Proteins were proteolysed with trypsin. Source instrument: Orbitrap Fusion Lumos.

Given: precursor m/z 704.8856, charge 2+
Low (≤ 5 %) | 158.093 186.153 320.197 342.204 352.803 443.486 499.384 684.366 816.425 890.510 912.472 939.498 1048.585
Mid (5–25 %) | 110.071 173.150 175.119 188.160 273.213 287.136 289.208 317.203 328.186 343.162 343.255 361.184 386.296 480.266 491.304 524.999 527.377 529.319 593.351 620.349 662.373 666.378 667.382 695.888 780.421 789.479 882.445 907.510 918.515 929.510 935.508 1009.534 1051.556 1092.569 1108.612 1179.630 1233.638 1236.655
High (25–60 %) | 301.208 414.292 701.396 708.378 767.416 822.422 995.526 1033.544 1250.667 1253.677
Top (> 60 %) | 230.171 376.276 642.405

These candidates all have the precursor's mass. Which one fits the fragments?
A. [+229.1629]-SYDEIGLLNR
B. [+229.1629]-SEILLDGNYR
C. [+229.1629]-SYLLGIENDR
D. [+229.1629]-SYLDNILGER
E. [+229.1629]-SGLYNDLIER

Candidate D.

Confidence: 0.99
Fragment matches:
mz,ion
175.119,y1
361.184,y3
701.396,y6
816.425,y7
929.510,y8
1092.569,y9
317.203,b1
480.266,b2
593.351,b3
708.378,b4
822.422,b5
935.508,b6
1048.585,b7
158.093,y1-17
287.136,y2-17
684.366,y6-17
912.472,y8-17
289.208,a1
907.510,a6
695.888,parent-18^2
343.162,LDN internal
230.171,tag ion